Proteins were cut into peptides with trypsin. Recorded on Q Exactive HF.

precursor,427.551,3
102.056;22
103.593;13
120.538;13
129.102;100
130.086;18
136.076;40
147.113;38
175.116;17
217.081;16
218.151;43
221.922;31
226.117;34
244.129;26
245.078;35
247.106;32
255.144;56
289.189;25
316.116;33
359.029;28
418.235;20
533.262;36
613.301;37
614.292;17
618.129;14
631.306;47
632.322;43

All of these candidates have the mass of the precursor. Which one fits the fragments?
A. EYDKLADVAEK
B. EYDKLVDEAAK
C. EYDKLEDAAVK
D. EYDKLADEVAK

Answer: B (EYDKLVDEAAK). A count of matched b and y ions gives 2 for A, 6 for B, 2 for C and 3 for D.

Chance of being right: 99%
Annotated peaks: 147.113 [y1 +K]; 218.151 [y2 +A]; 289.189 [y3 +A]; 418.235 [y4 +E]; 533.262 [y5 +D]; 632.322 [y6 +V]; 129.102 [y1-H2O]; 130.086 [y1-NH3]; 631.306 [b5-H2O]; 102.056 [a1]; 316.116 [internal DEA]; 136.076 [imm. Y]